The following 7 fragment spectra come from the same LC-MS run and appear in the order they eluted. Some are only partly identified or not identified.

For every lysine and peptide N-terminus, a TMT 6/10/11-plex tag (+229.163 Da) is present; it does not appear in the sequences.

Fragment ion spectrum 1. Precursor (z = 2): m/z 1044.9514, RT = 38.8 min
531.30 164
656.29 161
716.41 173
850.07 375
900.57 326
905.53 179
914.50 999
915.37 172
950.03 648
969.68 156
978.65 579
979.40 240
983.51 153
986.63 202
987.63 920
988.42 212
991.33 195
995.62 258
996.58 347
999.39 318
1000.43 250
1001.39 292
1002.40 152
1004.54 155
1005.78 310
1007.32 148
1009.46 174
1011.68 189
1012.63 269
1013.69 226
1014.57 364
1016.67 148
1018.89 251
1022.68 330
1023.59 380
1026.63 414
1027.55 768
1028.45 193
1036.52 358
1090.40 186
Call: TAENATSGETLEENEAGD, carrying a sodium ion in place of a proton (+21.982 Da) at an undetermined site
Estimated confidence: 40%
Runners-up: anything else 60%
Marked peaks: 656.29 is y6, 999.39 is y9, 531.30 is b3, 716.41 is b5, 1090.40 is b9, 1000.43 is y9 M+1

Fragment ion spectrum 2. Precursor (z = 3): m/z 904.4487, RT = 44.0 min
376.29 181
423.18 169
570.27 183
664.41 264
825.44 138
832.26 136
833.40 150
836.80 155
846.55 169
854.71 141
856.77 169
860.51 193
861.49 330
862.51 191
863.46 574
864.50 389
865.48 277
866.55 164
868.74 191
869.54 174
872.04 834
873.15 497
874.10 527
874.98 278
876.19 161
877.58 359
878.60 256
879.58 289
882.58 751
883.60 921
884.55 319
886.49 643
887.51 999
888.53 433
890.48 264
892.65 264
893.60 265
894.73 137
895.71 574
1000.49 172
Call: DPSEGEASGRTDTSRSTSGEPK as its M+2 isotope
Estimated confidence: 60%
Runners-up: anything else 40%
Marked peaks: 376.29 is y1, 854.71 is y14^2, 570.27 is y14^3, 879.58 is b15-H2O^2

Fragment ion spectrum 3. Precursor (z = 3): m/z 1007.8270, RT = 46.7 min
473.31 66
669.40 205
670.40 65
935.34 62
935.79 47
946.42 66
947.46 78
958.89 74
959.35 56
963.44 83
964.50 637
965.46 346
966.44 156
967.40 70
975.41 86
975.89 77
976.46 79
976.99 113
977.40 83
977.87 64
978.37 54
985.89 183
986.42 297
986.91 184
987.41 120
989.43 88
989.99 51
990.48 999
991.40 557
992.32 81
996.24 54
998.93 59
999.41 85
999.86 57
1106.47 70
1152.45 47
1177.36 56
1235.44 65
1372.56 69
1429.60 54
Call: no reliable match

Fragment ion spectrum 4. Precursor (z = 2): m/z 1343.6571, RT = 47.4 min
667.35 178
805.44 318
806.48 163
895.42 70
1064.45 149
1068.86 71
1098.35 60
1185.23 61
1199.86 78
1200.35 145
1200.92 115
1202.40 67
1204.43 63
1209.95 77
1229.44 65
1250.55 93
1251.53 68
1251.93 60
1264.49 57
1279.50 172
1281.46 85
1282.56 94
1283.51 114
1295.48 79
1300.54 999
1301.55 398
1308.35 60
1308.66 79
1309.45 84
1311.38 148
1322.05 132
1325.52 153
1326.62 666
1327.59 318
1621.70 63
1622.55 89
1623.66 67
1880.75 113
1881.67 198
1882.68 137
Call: GPGPEGGGGGSYFSGQGSDTGASLK as its M+1 isotope
Estimated confidence: 75%
Runners-up: GPGPEGGGGGSYFSGQ(+0.98)GSDTGASLK 10%; anything else 15%
A deamidated peptide is hard to tell from a heavier isotope of the unmodified one.
Organism: Homo sapiens
Marked peaks (first sequence): 805.44 is y6, 1064.45 is y9, 1200.35 is y24^2, 667.35 is b5, 895.42 is b9, 1202.40 is b12, 1621.70 is b16, 1880.75 is b19, 806.48 is y6 M+1

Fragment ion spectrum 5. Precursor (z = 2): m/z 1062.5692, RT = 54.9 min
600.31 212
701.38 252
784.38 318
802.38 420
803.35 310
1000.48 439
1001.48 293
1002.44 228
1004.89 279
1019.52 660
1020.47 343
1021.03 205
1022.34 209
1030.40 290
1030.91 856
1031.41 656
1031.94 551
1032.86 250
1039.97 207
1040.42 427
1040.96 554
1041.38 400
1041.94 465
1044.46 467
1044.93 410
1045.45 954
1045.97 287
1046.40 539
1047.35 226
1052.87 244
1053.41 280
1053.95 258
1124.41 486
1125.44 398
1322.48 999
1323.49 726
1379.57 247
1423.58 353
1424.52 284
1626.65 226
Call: GVITTTPTPPGQYFYPR
Estimated confidence: 80%
Runners-up: anything else 20%
Marked peaks: 1124.41 is y9, 1322.48 is y11, 1423.58 is y12, 600.31 is b4, 701.38 is b5, 802.38 is b6, 1000.48 is b8, 1379.57 is b12, 784.38 is b6-H2O, 1053.41 is p-H2O^2, 1001.48 is b8 M+1, 1125.44 is y9 M+1, 1323.49 is y11 M+1, 1424.52 is y12 M+1

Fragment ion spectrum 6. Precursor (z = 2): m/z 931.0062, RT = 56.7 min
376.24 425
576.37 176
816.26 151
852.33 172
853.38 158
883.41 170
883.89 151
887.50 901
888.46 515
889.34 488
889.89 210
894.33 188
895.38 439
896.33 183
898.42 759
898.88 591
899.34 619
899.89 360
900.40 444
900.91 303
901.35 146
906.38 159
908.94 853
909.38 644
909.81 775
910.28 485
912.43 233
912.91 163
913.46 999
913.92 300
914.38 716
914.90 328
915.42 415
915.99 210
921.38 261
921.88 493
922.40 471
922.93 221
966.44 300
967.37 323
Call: SFSSSGIGFGESLK
Estimated confidence: 55%
Runners-up: anything else 45%
Marked peaks: 376.24 is y1, 576.37 is y3, 909.38 is y6, 966.44 is y7, 895.38 is b7, 921.88 is p-H2O^2, 896.33 is b7 M+1

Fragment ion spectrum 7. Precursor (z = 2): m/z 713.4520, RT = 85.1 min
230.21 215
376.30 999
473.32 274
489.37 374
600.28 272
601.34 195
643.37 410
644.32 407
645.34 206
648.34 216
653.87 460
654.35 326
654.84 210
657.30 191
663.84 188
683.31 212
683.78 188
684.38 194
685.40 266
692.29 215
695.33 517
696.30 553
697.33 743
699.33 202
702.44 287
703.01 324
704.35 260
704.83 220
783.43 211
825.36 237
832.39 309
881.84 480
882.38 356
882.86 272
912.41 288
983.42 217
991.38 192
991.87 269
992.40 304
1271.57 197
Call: AAAAEVLGLILR
Estimated confidence: 40%
Runners-up: anything else 60%
Marked peaks: 783.43 is y7, 983.42 is y9, 643.37 is b5, 912.41 is y8 or b8, 704.35 is p-H2O^2

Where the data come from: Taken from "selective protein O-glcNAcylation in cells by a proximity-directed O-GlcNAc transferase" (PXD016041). Sample species: Homo sapiens. TMT-labelled desalted peptides; nanoAcquity C18 trap and BEH C18 column, 120 min acetonitrile gradient; Orbitrap Fusion, HCD top-20 with oxonium-ion-triggered EThcD. Proteolysis was carried out with trypsin. The mass spectrometer used was LTQ Orbitrap, with CID as the fragmentation method. Fragment tolerance: 0.5 m/z.